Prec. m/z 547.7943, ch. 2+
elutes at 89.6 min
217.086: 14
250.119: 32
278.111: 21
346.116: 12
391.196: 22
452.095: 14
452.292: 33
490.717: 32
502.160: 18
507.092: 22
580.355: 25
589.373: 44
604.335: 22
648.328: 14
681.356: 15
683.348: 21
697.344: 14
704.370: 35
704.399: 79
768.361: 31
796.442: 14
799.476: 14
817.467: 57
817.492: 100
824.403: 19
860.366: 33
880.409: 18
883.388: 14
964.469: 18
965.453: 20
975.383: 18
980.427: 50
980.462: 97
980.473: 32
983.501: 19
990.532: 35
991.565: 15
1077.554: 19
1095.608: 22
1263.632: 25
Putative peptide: NYIDSLITR, 0.90
Modified residues: none; Calculated monoisotopic mass: 1093.5768 Da; Precursor error: -2.5 ppm; Bond coverage: 3 of 8; Source protein: Rab11 family-interacting protein 3 (D915_001198, A0A4E0S3S2); Protein positions: 420-428; Organism: Fasciola hepatica
Annotation:
217.086: 14 <?>
250.119: 32 <a2>
278.111: 21 <b2>
346.116: 12 <?>
391.196: 22 <b3>
452.095: 14 <?>
452.292: 33 <?>
490.717: 32 <?>
502.160: 18 <?>
507.092: 22 <?>
580.355: 25 <?>
589.373: 44 <y5>
604.335: 22 <?>
648.328: 14 <?>
681.356: 15 <?>
683.348: 21 <?>
697.344: 14 <?>
704.370: 35 <?>
704.399: 79 <y6>
768.361: 31 <?>
796.442: 14 <?>
799.476: 14 <y7-H2O>
817.467: 57 <y7>
817.492: 100 <?>
824.403: 19 <?>
860.366: 33 <?>
880.409: 18 <?>
883.388: 14 <?>
964.469: 18 <?>
965.453: 20 <?>
975.383: 18 <?>
980.427: 50 <?>
980.462: 97 <?>
980.473: 32 <?>
983.501: 19 <?>
990.532: 35 <?>
991.565: 15 <?>
1077.554: 19 <?>
1095.608: 22 <?>
1263.632: 25 <?>

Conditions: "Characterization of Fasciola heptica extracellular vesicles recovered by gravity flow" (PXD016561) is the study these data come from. Source species: Fasciola hepatica. The protease here was trypsin.